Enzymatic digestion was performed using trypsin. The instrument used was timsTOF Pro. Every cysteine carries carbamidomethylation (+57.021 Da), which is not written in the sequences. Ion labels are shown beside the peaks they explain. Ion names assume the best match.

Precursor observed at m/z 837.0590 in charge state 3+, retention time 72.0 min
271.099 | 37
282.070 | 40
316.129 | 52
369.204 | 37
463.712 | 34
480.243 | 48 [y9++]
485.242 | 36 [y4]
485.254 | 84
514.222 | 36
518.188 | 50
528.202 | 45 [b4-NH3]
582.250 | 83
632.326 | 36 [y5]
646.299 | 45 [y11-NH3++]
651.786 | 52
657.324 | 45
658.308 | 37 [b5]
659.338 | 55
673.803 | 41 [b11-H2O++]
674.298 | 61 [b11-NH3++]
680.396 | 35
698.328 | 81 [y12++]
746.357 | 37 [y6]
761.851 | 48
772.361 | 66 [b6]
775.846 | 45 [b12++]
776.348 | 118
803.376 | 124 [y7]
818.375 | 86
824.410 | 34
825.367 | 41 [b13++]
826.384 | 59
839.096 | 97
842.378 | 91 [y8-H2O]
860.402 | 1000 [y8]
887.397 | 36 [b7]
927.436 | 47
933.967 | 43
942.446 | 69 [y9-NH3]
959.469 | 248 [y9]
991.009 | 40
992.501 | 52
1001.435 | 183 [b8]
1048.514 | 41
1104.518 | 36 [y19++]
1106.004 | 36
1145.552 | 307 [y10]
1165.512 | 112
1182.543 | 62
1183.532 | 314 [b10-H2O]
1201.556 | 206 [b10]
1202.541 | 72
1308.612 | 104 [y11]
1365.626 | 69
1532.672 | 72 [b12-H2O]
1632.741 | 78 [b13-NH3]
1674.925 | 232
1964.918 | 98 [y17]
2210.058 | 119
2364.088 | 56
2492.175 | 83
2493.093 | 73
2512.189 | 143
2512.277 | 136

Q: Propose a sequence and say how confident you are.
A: WDDKINDNLSYWVGGNFSHNK (very high)

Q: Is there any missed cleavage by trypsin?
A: 1, C-terminal to K4.